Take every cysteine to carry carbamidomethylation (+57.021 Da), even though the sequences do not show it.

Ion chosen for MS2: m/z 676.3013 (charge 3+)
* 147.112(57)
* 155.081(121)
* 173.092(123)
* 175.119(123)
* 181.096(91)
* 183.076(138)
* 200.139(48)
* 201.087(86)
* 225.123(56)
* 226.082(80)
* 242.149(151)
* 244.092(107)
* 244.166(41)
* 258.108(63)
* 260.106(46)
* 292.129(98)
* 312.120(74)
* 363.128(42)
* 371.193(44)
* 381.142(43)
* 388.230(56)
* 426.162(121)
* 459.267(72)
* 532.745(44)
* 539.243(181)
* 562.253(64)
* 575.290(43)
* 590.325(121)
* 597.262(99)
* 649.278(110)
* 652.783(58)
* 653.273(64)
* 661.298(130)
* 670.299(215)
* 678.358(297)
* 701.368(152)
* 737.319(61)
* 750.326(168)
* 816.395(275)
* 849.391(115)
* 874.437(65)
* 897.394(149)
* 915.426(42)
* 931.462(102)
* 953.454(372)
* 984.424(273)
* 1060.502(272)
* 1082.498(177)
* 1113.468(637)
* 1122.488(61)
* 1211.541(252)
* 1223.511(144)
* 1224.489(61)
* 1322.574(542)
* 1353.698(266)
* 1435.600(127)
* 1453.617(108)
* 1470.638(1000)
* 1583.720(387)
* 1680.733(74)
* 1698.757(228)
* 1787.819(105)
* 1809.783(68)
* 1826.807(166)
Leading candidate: EAENLMQEEHDNQANVR (0.99)
Molecular formula: C80H127N27O33S; Calculated mass: 2025.8810 Da; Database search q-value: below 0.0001; Protein match: Antiviral innate immune response effector IFIT1 (IFIT1, P09914); Location: 77-93; Species: Homo sapiens; Precursor neutral mass: 2025.882 Da
Peak identities:
175.119 → y1+
388.230 → y3+
459.267 → y4+
701.368 → y6+
816.395 → y7+
953.454 → y8+
1082.498 → y9+
1211.541 → y10+
670.299 → y11++
1470.638 → y12+
1583.720 → y13+
849.391 → y14++
1826.807 → y15+
201.087 → b2+
532.745 → y9-H2O++
597.262 → y10-H2O++
1322.574 → y11-NH3+
661.298 → y11-H2O++
1453.617 → y12-NH3+
1680.733 → y14-NH3+
1809.783 → y15-NH3+
183.076 → b2-H2O+
312.120 → b3-H2O+
426.162 → b4-H2O+
539.243 → b5-H2O+
173.092 → a2+
226.082 → EN-H2O internal
244.092 → EN internal
258.108 → QE internal
260.106 → MQ internal

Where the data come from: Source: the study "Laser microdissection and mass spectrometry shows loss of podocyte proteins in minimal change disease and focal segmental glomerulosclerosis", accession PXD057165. Species of origin: Homo sapiens. Observational proteomic study comparing podocyte proteins in laser-microdissected glomeruli from kidney biopsies of adults with minimal change disease and primary focal segmental glomerulosclerosis against membranous nephropathy (proteinuric control) and time-zero kidney transplant biopsies (nonproteinuric control). Each case was processed and analysed separately by label-free LC-MS/MS. Sample details: material: kidney glomeruli (laser-microdissected, FFPE biopsy); clinical group: membranous nephropathy. Enzyme used for proteolysis: trypsin. Which instrument? Q Exactive.